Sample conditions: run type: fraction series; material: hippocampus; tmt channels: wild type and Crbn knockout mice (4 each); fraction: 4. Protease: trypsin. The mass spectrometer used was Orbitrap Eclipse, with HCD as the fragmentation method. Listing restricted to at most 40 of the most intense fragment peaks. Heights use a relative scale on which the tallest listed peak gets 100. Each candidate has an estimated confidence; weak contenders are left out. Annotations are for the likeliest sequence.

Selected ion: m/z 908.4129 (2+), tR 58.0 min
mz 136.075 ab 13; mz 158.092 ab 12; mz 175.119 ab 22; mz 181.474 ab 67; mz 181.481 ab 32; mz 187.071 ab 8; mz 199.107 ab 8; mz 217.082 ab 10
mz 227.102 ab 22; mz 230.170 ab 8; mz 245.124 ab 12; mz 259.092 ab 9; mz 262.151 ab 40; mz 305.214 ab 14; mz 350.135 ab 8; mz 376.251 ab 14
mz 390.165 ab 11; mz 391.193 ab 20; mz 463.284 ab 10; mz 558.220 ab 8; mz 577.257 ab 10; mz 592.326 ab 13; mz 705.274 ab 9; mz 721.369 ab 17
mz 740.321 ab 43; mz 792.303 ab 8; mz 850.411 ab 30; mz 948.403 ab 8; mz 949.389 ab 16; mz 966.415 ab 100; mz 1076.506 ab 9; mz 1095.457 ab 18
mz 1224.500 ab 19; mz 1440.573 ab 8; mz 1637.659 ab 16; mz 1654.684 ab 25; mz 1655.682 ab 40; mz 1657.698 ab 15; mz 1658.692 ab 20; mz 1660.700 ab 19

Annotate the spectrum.
Imm-Y = 136.075, y1-NH3 = 158.092, y1 = 175.119, GE internal = 187.071, EP-CO internal = 199.107, SE internal = 217.082, EP internal = 227.102, y2-NH3 = 245.124, EE internal = 259.092, y2 = 262.151, intact tag = 305.214, EYG internal = 350.135, b1 = 376.251, PEY internal = 390.165, y3 = 391.193, b2 = 463.284, y5 = 577.257, b3 = 592.326, PEYGEE internal = 705.274, b4 = 721.369, y6 = 740.321, b5 = 850.411, y8-H2O = 948.403, y8-NH3 = 949.389, y8 = 966.415, b7 = 1076.506, y9 = 1095.457, y10 = 1224.500, y12 = 1440.573

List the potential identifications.
(tmtpro)-ASEEEPEYGEESR
Reliability: near certain, 99%